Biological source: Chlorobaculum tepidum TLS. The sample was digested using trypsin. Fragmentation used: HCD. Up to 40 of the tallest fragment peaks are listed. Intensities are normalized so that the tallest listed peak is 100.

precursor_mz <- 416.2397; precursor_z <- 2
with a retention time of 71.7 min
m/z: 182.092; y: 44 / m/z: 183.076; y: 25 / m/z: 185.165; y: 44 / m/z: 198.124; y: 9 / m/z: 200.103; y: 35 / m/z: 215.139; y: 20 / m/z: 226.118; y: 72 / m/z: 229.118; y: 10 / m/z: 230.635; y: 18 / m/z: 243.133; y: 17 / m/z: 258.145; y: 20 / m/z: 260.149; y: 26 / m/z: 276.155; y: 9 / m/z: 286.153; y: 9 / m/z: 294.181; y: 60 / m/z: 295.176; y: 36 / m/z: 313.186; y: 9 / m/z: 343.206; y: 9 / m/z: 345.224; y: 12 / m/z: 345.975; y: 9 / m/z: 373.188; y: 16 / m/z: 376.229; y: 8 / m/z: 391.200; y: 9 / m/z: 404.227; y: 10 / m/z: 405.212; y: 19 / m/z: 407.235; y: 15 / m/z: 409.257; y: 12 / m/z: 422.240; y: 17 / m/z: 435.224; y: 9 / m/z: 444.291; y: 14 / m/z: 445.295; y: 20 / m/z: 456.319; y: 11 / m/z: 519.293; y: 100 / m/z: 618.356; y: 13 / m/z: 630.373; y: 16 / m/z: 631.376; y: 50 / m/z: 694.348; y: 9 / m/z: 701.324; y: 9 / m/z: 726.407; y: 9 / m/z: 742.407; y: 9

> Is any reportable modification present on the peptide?
Modifications to report: none.

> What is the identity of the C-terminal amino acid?
Residue: lysine (K).

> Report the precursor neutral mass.
Result 830.465 Da; calc: (m/z − 1.00728) × 2.

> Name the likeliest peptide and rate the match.
QAIPQFK
Estimated confidence: fairly high

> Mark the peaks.
182.092 b2-18 | 183.076 b2-17 | 198.124 PQ-28 internal | 200.103 b2 | 226.118 PQ internal | 260.149 y4^2 | 294.181 y2 | 295.176 b3-18 | 313.186 b3 | 373.188 PQF internal | 404.227 y3-18 | 405.212 y3-17 | 407.235 p-18^2 | 422.240 y3 | 519.293 y4

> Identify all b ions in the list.
b2 and b3.